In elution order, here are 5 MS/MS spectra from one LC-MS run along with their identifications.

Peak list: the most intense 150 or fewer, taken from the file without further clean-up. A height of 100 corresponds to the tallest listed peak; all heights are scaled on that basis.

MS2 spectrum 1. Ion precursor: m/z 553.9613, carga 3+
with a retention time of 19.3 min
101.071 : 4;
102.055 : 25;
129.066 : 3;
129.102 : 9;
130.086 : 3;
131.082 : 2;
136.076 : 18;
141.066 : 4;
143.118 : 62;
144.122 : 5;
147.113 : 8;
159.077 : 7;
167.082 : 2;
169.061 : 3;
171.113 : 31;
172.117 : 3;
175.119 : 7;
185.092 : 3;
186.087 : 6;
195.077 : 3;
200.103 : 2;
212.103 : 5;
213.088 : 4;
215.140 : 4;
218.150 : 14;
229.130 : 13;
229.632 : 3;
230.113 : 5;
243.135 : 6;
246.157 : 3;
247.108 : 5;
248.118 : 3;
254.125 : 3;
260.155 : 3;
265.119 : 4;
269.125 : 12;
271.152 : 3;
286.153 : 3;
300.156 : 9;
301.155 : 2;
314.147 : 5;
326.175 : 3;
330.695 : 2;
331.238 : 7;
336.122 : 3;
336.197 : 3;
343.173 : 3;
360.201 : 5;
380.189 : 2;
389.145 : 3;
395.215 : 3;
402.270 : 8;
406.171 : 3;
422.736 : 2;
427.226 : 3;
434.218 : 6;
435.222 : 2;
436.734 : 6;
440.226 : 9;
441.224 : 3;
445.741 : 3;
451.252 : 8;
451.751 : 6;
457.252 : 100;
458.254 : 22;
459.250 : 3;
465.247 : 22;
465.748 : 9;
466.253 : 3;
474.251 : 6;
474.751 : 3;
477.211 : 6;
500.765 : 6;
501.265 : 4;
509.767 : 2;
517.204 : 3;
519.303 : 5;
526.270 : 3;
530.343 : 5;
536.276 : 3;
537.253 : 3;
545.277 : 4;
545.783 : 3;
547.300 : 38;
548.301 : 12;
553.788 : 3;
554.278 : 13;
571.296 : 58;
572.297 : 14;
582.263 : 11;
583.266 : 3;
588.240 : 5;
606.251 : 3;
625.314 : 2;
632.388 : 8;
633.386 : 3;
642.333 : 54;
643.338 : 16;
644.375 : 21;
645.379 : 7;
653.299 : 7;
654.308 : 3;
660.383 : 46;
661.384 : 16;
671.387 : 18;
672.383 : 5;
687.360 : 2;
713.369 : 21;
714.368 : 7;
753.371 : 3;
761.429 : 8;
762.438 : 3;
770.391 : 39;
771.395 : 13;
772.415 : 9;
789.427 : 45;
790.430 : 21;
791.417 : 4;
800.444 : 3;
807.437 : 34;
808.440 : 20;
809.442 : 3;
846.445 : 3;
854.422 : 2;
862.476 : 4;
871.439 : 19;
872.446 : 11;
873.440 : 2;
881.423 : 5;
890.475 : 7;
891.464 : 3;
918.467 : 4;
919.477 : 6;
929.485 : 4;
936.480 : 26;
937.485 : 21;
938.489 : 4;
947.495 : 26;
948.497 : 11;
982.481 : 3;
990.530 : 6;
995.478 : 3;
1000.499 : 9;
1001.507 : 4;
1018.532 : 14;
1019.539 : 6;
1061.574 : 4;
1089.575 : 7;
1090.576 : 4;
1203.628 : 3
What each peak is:
mz,ion
175.119,y1 +R
246.157,y2 +A
360.201,y3 +N
457.252,y4 +P
229.130,y4(2+)
571.296,y5 +N
286.153,y5(2+)
642.333,y6 +A
713.369,y7 +A
770.391,y8 +G
871.439,y9 +T
271.152,b2 +NR
434.218,b3 +Y
547.300,b4 +L
660.383,b5 +L
330.695,b5(2+)
789.427,b6 +E
395.215,b6(2+)
890.475,b7 +T
445.741,b7(2+)
947.495,b8 +G
474.251,b8(2+)
1018.532,b9 +A
509.767,b9(2+)
1089.575,b10 +A
343.173,y3-17
440.226,y4-17
753.371,y8-17
982.481,y10-18
254.125,b2-17
436.734,b7-18(2+)
929.485,b8-18
465.247,b8-18(2+)
500.765,b9-18(2+)
519.303,a4
632.388,a5
761.429,a6
862.476,a7
1061.574,a10
101.071,internal GA-28
129.066,internal GA
131.082,internal TG-28
141.066,internal TG-18
159.077,internal TG
186.087,internal AN
200.103,internal GAA
212.103,internal NP
215.140,internal LE-28
230.113,internal TGA
243.135,internal LE
314.147,internal GAAN
102.055,E immonium
136.076,Y immonium
229.632,y4(2+) iso1
435.222,b3 iso1
458.254,y4 iso1
465.748,b8-18(2+) iso1
466.253,b8-18(2+) iso2
474.751,b8(2+) iso1
501.265,b9-18(2+) iso1
548.301,b4 iso1
572.297,y5 iso1
633.386,a5 iso1
643.338,y6 iso1
661.384,b5 iso1
714.368,y7 iso1
762.438,a6 iso1
771.395,y8 iso1
790.430,b6 iso1
872.446,y9 iso1
948.497,b8 iso1
1019.539,b9 iso1
1090.576,b10 iso1
Suggested sequence: NRYLLETGAANPNAR 0.90
Molecular formula: C70H114N24O23
Neutral mass: 1658.862 Da
Probable second peptide in the scan: GLEYNQAIAK, 2+, precursor 553.80. Ions: y1 147.113, b2 171.113, y2 218.150, b3 300.156, y4 402.270, y6 644.375, y7 807.437, y8 936.480

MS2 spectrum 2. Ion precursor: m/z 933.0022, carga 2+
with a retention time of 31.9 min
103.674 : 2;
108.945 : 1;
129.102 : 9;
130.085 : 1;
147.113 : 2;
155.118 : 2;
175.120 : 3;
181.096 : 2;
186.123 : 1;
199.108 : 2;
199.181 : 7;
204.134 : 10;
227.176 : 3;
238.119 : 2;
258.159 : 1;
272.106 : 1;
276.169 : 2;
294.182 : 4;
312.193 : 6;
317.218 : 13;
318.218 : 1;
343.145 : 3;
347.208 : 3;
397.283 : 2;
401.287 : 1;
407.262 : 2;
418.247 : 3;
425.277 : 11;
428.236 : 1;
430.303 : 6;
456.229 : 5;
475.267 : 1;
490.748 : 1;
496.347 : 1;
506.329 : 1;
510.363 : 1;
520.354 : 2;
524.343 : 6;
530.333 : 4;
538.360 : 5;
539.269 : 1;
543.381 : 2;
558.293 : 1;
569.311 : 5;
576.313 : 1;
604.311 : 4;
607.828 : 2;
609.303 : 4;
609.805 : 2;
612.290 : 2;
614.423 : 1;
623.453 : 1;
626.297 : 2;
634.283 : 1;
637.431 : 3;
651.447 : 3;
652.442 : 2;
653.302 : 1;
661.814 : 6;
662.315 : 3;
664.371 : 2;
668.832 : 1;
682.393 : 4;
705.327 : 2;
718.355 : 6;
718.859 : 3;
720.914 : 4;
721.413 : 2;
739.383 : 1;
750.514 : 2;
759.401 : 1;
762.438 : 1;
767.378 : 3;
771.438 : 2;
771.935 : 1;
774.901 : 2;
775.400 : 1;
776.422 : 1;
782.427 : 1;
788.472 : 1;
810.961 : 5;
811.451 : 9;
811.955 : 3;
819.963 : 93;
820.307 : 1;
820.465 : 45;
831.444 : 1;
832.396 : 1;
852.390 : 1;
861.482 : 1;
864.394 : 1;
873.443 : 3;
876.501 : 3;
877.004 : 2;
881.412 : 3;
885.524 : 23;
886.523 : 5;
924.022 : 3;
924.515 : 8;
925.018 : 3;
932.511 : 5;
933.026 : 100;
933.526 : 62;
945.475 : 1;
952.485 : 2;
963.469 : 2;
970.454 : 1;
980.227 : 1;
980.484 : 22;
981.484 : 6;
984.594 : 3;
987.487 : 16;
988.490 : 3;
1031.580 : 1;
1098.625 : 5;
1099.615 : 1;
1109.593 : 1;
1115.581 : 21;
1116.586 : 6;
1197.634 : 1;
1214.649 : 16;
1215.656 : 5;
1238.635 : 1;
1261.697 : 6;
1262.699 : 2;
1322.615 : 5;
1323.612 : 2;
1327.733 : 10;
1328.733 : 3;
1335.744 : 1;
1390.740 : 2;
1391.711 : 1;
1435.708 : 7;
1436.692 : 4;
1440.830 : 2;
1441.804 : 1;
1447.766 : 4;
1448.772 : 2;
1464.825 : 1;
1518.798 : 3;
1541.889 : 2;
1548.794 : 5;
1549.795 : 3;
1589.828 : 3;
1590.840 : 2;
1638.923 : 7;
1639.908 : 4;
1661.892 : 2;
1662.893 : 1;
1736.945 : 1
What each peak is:
mz,ion
147.113,y1 +K
204.134,y2 +G
317.218,y3 +I
430.303,y4 +I
543.381,y5 +L
614.423,y6 +A
788.472,y7 +C[+71.0371]
885.524,y8 +P
984.594,y9 +V
1098.625,y10 +N
1261.697,y11 +Y
1390.740,y12 +E
1447.766,y13 +G
1518.798,y14 +A
1589.828,y15 +A
276.169,b2 +KF
347.208,b3 +A
418.247,b4 +A
475.267,b5 +G
604.311,b6 +E
767.378,b7 +Y
881.412,b8 +N
980.484,b9 +V
490.748,b9(2+)
539.269,b10(2+) +P
626.297,b11(2+) +C[+71.0371]
1322.615,b12 +A
661.814,b12(2+)
1435.708,b13 +L
718.355,b13(2+)
1548.794,b14 +I
774.901,b14(2+)
1661.892,b15 +I
831.444,b15(2+)
129.102,y1-18
130.085,y1-17
186.123,y2-18
771.438,y7-17
258.159,b2-18
864.394,b8-17
963.469,b9-17
653.302,b12-17(2+)
576.313,a6
739.383,a7
952.485,a9
343.145,internal PC[+71.0371]A
397.283,internal LIIG
456.229,internal PC[+71.0371]AL
569.311,internal PC[+71.0371]ALI
682.393,internal PC[+71.0371]ALII
318.218,y3 iso1
662.315,b12(2+) iso1
718.859,b13(2+) iso1
775.400,b14(2+) iso1
886.523,y8 iso1
981.484,b9 iso1
1262.699,y11 iso1
1323.612,b12 iso1
1448.772,y13 iso1
1549.795,b14 iso1
1590.840,y15 iso1
1662.893,b15 iso1
Suggested sequence: KFAAGEYNVPC[+71.0371]ALIIGK 0.90
Neutral mass: 1863.990 Da

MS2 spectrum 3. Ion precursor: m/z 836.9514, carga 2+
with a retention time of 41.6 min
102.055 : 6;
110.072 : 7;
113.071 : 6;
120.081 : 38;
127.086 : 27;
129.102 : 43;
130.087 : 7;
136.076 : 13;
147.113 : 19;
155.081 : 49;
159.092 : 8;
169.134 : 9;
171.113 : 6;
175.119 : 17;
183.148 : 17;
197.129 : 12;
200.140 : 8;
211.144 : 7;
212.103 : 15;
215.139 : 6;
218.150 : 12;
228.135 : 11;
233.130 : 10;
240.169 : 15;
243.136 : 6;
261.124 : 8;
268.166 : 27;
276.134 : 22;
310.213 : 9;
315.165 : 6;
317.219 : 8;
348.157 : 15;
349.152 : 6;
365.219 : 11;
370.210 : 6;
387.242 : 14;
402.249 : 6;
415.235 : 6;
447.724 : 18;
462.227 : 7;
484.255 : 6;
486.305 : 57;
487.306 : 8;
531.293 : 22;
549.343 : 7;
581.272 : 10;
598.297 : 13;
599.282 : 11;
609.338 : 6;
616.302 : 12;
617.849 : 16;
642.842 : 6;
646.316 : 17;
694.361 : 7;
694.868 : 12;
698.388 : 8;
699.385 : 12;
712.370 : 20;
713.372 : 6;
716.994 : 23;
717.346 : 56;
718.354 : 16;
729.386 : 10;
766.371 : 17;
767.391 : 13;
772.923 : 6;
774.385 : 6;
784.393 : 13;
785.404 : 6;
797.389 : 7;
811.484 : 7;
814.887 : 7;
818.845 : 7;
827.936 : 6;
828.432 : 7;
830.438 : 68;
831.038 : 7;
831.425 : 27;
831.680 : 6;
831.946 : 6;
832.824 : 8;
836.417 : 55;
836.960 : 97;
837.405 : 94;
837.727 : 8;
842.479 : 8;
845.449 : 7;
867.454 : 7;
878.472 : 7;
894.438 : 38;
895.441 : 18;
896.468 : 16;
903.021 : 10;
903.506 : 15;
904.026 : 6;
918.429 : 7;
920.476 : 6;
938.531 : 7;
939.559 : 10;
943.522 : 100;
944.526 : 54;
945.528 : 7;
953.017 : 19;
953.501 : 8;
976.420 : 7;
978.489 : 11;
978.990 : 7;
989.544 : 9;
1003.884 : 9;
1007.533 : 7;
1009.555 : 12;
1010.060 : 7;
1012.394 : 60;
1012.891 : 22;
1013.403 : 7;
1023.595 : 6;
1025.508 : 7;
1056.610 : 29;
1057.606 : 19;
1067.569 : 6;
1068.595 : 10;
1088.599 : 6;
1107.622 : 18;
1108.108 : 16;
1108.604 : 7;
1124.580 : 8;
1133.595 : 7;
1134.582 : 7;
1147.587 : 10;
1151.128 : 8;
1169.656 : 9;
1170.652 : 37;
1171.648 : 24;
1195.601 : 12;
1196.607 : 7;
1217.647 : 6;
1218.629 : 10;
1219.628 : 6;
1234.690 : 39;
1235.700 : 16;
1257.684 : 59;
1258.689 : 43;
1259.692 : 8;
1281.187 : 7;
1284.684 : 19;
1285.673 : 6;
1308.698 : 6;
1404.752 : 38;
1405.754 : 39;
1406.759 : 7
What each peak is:
mz,ion
147.113,y1 +K
218.150,y2 +A
365.219,y3 +F
549.343,y5 +AL
811.484,y7 +YV
939.559,y8 +K
1068.595,y9 +E
1169.656,y10 +T
1284.684,y11 +D
642.842,y11(2+)
699.385,y12(2+) +L
772.923,y13(2+) +F
276.134,b3 +AGF
1025.508,b9
1124.580,b10 +V
1195.601,b11 +A
598.297,b11(2+)
1308.698,b12 +L
129.102,y1-18
130.087,y1-17
200.140,y2-18
827.936,prec-18(2+)
102.055,E immonium
120.081,F immonium
136.076,Y immonium
828.432,prec-18(2+) iso1
1196.607,b11 iso1
Suggested sequence: AGFLDTEKYVALFAK 0.90
Molecular formula: C80H121N17O22
Neutral mass: 1671.888 Da

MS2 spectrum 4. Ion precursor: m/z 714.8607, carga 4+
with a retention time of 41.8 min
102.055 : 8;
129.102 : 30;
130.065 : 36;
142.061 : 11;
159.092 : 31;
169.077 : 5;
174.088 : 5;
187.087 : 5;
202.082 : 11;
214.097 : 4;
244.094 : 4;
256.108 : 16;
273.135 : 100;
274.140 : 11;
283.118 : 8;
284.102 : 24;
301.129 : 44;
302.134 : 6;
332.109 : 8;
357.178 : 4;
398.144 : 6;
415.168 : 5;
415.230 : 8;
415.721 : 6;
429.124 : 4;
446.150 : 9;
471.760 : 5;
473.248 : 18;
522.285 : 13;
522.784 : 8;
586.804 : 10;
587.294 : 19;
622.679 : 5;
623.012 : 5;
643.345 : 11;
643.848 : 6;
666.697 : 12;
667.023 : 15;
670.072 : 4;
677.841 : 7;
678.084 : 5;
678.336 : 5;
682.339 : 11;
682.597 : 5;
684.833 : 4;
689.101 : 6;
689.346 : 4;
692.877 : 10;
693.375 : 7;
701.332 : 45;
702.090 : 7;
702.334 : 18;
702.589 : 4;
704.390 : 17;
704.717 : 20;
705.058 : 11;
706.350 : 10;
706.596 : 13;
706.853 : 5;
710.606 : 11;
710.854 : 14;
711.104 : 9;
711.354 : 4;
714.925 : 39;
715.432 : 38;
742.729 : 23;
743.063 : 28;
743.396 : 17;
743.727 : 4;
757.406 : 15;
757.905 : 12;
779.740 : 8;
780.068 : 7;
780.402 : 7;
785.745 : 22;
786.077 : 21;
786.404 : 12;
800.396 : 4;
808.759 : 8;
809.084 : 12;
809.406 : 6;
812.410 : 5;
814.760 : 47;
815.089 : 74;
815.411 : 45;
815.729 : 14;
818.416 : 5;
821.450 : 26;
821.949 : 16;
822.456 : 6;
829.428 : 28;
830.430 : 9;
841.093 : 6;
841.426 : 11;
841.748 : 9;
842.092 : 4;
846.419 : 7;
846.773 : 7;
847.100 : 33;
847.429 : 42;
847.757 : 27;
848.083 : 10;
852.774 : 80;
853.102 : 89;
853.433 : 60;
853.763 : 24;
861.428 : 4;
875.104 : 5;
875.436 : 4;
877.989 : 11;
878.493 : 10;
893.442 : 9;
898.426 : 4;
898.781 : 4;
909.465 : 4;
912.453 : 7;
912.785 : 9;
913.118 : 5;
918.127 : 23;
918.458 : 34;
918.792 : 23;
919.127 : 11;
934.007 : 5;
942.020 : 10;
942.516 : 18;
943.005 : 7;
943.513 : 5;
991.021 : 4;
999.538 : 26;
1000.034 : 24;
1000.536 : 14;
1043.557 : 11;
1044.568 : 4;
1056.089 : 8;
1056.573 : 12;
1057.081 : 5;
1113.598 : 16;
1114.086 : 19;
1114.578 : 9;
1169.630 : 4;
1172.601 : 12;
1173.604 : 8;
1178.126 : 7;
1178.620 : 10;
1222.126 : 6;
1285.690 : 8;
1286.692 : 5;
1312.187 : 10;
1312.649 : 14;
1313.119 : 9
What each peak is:
mz,ion
473.248,y4
587.294,y5 +N
701.332,y6 +N
829.428,y7 +K
942.516,y8 +L
471.760,y8(2+)
1043.557,y9 +T
522.285,y9(2+)
1172.601,y10 +E
586.804,y10(2+)
1285.690,y11 +I
643.345,y11(2+)
692.877,y12(2+) +V
757.406,y13(2+) +E
821.450,y14(2+) +K
877.989,y15(2+) +I
942.020,y16(2+) +Q
999.538,y17(2+) +D
666.697,y17(3+)
1056.089,y18(2+) +I
704.390,y18(3+)
1113.598,y19(2+) +D
742.729,y19(3+)
1178.126,y20(2+) +E
785.745,y20(3+)
814.760,y21(3+) +S
852.774,y22(3+) +N
301.129,b2 +NW
415.168,b3 +N
812.410,y7-17
991.021,y17-17(2+)
283.118,b2-18
284.102,b2-17
398.144,b3-17
898.426,b15-18(2+)
273.135,a2
710.606,prec-17(4+)
174.088,internal NS-28
202.082,internal NS
244.094,internal DQ
332.109,internal SED
357.178,internal IDQ
446.150,internal NSED
102.055,E immonium
159.092,W immonium
274.140,a2 iso1
302.134,b2 iso1
522.784,y9(2+) iso1
643.848,y11(2+) iso1
693.375,y12(2+) iso1
702.334,y6 iso1
710.854,prec-17(4+) iso1
711.104,prec-17(4+) iso2
711.354,prec-17(4+) iso3
743.063,y19(3+) iso1
743.396,y19(3+) iso2
743.727,y19(3+) iso3
757.905,y13(2+) iso1
786.077,y20(3+) iso1
815.089,y21(3+) iso1
821.949,y14(2+) iso1
822.456,y14(2+) iso2
830.430,y7 iso1
853.102,y22(3+) iso1
853.433,y22(3+) iso2
853.763,y22(3+) iso3
878.493,y15(2+) iso1
943.513,y8 iso1
1000.034,y17(2+) iso1
1000.536,y17(2+) iso2
1044.568,y9 iso1
1173.604,y10 iso1
1178.620,y20(2+) iso1
1286.692,y11 iso1
Suggested sequence: NWNSEDIDQIKEVIETLKNNPNSR 0.99
Molecular formula: C121H194N36O44
Neutral mass: 2855.414 Da

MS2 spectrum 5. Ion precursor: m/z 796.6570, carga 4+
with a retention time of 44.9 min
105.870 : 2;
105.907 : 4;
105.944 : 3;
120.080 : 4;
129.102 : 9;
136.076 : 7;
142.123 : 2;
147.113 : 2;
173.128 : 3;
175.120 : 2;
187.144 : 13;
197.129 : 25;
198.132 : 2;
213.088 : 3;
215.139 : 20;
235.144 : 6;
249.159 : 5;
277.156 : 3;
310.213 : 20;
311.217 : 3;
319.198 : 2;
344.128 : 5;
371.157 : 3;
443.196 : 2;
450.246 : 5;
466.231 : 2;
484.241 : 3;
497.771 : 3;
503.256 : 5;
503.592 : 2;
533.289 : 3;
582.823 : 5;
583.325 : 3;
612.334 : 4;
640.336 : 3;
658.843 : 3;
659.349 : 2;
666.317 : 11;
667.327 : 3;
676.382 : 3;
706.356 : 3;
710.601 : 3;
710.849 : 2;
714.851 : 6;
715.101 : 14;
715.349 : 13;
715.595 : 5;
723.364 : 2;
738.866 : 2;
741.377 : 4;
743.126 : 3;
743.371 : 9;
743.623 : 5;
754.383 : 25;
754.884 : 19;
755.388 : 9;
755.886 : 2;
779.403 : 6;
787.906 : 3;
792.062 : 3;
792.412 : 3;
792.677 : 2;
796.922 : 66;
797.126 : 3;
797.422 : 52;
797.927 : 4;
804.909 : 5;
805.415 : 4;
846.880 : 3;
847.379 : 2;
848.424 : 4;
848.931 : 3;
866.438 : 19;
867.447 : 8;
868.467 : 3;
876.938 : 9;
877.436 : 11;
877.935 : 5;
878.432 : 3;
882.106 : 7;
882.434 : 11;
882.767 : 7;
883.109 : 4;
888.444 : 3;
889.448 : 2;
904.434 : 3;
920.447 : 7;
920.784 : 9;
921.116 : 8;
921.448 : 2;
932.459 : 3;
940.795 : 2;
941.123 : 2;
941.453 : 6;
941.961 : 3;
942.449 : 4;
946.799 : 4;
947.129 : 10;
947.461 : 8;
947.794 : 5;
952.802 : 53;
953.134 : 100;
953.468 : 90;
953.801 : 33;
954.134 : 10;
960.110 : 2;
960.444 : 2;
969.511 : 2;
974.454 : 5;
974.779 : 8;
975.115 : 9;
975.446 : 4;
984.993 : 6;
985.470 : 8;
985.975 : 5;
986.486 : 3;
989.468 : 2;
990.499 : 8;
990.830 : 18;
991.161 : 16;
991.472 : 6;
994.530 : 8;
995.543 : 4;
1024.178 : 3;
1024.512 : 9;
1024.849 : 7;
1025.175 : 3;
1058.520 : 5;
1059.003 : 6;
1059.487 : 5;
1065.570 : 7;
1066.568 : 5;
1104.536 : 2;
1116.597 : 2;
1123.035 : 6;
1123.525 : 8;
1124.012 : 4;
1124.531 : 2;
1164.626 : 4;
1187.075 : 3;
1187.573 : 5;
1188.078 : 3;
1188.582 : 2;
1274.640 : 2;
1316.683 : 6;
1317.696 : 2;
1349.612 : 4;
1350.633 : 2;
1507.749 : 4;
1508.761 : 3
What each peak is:
mz,ion
175.120,y1 +R
450.246,y4 +GFA
666.317,y6 +SE
779.403,y7 +I
866.438,y8 +S
994.530,y9 +K
497.771,y9(2+)
1065.570,y10 +A
533.289,y10(2+)
1164.626,y11 +V
582.823,y11(2+)
640.336,y12(2+) +D
1507.749,y14 +PM
754.383,y14(2+)
503.256,y14(3+)
804.909,y15(2+) +T
848.424,y16(2+) +S
876.938,y17(2+) +G
941.453,y18(2+) +E
1058.520,y20(2+) +FS
1123.035,y21(2+) +E
1187.075,y22(2+) +K
882.106,y25(3+) +GTL
920.447,y26(3+) +D
952.802,y27(3+) +P
714.851,y27(4+)
990.499,y28(3+) +L
743.126,y28(4+)
1024.178,y29(3+) +T
215.139,b2 +IT
932.459,y18-18(2+)
197.129,b2-18
310.213,b3-18
187.144,a2
213.088,internal PD
344.128,internal PMD
371.157,internal PDGT
443.196,internal PMDV
484.241,internal PDGTL
612.334,internal PDGTLK
120.080,F immonium
198.132,b2-18 iso1
311.217,b3-18 iso1
503.592,y14(3+) iso1
583.325,y11(2+) iso1
715.101,y27(4+) iso1
715.349,y27(4+) iso2
715.595,y27(4+) iso3
743.371,y28(4+) iso1
743.623,y28(4+) iso2
754.884,y14(2+) iso1
755.388,y14(2+) iso2
755.886,y14(2+) iso3
805.415,y15(2+) iso1
848.931,y16(2+) iso1
867.447,y8 iso1
877.436,y17(2+) iso1
877.935,y17(2+) iso2
878.432,y17(2+) iso3
882.434,y25(3+) iso1
882.767,y25(3+) iso2
920.784,y26(3+) iso1
921.116,y26(3+) iso2
921.448,y26(3+) iso3
941.961,y18(2+) iso1
953.134,y27(3+) iso1
953.468,y27(3+) iso2
953.801,y27(3+) iso3
990.830,y28(3+) iso1
991.161,y28(3+) iso2
1024.512,y29(3+) iso1
1024.849,y29(3+) iso2
1025.175,y29(3+) iso3
1066.568,y10 iso1
1187.573,y22(2+) iso1
1188.078,y22(2+) iso2
1188.582,y22(2+) iso3
1508.761,y14 iso1
Suggested sequence: ITLPDGTLKEFSEGSTPMDVAKSISEGFAR 0.99
Molecular formula: C139H223N35O48S
Neutral mass: 3182.599 Da

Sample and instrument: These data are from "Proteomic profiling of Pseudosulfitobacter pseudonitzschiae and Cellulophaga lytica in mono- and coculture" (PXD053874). Species in the dataset: Cellulophaga lytica and Pseudosulfitobacter pseudonitzschiae. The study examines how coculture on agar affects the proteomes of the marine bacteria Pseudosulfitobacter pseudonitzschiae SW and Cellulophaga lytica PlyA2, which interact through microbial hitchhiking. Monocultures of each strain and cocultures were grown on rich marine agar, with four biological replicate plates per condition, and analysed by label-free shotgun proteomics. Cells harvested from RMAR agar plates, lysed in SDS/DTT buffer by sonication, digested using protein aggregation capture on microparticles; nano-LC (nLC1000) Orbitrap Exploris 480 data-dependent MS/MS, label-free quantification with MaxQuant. Recorded for this sample: material: cells from agar colonies; medium: RMAR agar (1.2% agar). Protease for the digest: trypsin. Recorded with HCD fragmentation (instrument: Orbitrap Exploris 480).